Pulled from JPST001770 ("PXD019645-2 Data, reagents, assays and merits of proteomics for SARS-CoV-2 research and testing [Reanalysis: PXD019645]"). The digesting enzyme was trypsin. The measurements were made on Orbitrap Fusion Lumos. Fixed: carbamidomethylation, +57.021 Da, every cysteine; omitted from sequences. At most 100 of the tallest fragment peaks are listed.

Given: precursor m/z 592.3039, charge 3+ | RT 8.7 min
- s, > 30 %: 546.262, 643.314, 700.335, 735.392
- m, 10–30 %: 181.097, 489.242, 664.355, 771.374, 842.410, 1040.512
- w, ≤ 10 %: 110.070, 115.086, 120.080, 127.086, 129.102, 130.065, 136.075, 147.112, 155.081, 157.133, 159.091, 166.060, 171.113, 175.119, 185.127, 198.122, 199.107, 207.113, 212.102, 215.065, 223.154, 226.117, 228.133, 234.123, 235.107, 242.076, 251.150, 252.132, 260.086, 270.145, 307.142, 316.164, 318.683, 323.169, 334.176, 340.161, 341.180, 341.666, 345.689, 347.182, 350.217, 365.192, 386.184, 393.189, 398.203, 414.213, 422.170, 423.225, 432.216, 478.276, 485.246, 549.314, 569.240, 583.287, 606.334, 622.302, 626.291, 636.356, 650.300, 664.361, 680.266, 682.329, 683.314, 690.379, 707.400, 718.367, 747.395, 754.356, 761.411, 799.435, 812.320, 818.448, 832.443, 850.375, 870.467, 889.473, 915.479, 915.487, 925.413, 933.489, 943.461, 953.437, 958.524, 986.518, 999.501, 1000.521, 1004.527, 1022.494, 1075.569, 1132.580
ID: LHVQWAPTAAGPGGGAER (prob. 0.99)
Precursor mass error: -0.7 ppm
Explained intensity: 81%
Backbone bonds with an ion: 14 of 17
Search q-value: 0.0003
Neutral mass: 1773.890 Da
Order not shown by the fragments: L1-H2, G15-E17
Annotation: 175.119: y1, 432.216: y4, 489.242: y5, 546.262: y6, 643.314: y7, 700.335: y8, 771.374: y9, 842.410: y10, 943.461: y11, 1040.512: y12, 251.150: b2, 350.217: b3, 478.276: b4, 664.355: b5, 735.392: b6, 832.443: b7, 933.489: b8, 1004.527: b9, 1075.569: b10, 1132.580: b11, 414.213: y4-H2O, 626.291: y7-NH3, 682.329: y8-H2O, 683.314: y8-NH3, 341.666: y8-H2O++, 1022.494: y12-H2O, 718.367: b6-NH3, 915.487: b8-H2O, 986.518: b9-H2O, 223.154: a2, 636.356: a5, 707.400: a6, 127.086: int(GP-CO), 155.081: int(GP), 171.113: int(PT-CO), 181.097: int(PT-H2O), 199.107: int(PT), 212.102: int(GPG), 226.117: int(AGP), 228.133: int(VQ), 252.132: int(APT-H2O), 270.145: int(APT), 340.161: int(PGGGA), 341.180: int(APTA), 365.192: int(HVQ), 386.184: int(QWA), 398.203: int(PTAAG), 485.246: int(VQWA), 110.070: imm(H), 159.091: imm(W)